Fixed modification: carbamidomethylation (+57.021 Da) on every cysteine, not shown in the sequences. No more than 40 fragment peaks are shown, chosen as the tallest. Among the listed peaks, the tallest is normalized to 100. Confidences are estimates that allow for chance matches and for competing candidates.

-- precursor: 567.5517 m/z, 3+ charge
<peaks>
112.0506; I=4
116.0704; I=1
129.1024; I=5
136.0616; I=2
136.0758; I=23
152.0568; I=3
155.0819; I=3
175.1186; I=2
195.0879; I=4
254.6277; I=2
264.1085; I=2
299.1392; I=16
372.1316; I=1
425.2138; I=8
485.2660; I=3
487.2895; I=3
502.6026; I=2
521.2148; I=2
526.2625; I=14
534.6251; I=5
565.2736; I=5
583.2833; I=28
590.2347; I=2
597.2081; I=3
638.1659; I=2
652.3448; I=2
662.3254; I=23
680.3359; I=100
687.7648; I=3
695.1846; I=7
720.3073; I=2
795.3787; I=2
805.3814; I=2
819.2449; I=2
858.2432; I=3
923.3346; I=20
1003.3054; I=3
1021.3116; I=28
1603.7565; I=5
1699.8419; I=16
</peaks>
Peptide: YYGHS[Phospho]MSDPGTSYR
Conf.: likely, 80%
Alternative assignments: YYGHSMS[Phospho]DPGTSYR [long shot, 20%]
Protein: Pyruvate dehydrogenase E1 component subunit alpha (A0A913XX10)
Location: 291-304
Taxon: Exaiptasia diaphana
Matched peaks for the first candidate:
<peaks>
112.0506; I=4 ?
116.0704; I=1 ?
129.1024; I=5 ?
136.0616; I=2 ?
136.0758; I=23 immonium Y
152.0568; I=3 ?
155.0819; I=3 PG internal
175.1186; I=2 y1
195.0879; I=4 GH internal
254.6277; I=2 y4-H2O^2+
264.1085; I=2 ?
299.1392; I=16 a2
372.1316; I=1 ?
425.2138; I=8 y3
485.2660; I=3 ?
487.2895; I=3 ?
502.6026; I=2 ?
521.2148; I=2 b4
526.2625; I=14 y4
534.6251; I=5 ?
565.2736; I=5 y5-H2O
583.2833; I=28 y5
590.2347; I=2 b5-H3PO4
597.2081; I=3 ?
638.1659; I=2 ?
652.3448; I=2 ?
662.3254; I=23 y6-H2O
680.3359; I=100 y6
687.7648; I=3 y12^2+
695.1846; I=7 ?
720.3073; I=2 y13-H3PO4^2+
795.3787; I=2 ?
805.3814; I=2 ?
819.2449; I=2 b6
858.2432; I=3 ?
923.3346; I=20 b8-H3PO4
1003.3054; I=3 b8-H2O
1021.3116; I=28 b8
1603.7565; I=5 ?
1699.8419; I=16 ?
</peaks>

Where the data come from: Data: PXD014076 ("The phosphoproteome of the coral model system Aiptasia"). The sample originates from Exaiptasia diaphana. Recorded for this sample: material: whole anemones; extract: TiO2 phosphopeptide enrichment after high pH fractionation. Digestion of the proteins employed trypsin. Where isotope peaks gave a fragment's charge, it was converted to its singly charged m/z.